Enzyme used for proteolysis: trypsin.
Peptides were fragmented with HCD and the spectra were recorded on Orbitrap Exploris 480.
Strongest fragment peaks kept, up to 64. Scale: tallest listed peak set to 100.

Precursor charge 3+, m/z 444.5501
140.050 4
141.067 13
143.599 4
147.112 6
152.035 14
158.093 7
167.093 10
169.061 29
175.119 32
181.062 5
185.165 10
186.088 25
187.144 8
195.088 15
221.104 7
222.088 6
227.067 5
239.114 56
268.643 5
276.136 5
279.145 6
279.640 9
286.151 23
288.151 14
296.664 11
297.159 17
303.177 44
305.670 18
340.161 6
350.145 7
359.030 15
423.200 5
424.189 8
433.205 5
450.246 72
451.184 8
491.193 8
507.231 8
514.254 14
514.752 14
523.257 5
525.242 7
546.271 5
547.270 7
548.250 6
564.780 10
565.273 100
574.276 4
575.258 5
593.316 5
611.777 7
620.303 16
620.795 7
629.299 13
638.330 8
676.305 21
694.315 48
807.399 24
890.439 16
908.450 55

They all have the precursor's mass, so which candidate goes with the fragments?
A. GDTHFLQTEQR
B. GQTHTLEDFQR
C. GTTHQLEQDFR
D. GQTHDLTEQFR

Choose B, GQTHTLEDFQR. Matched b and y fragment ions: 2 for A, 12 for B, 6 for C and 6 for D.

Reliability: firm, 99%
Labelled peaks: 158.093 a(2), 169.061 b(2)-NH3, 175.119 y(1), 186.088 b(2), 221.104 internal TH-H2O, 239.114 internal TH, 276.136 internal FQ, 286.151 y(2)-NH3, 303.177 y(2), 340.161 internal THT, 424.189 b(4), 450.246 y(3), 507.231 b(5)-H2O, 514.254 y(8)-H2O^2+, 514.752 y(8)-H2O^2+ iso1, 523.257 y(8)^2+, 525.242 b(5), 548.250 y(4)-NH3, 564.780 y(9)-H2O^2+, 565.273 y(4), 629.299 y(10)-NH3^2+, 638.330 b(6), 676.305 y(5)-H2O, 694.315 y(5), 807.399 y(6), 890.439 y(7)-H2O, 908.450 y(7)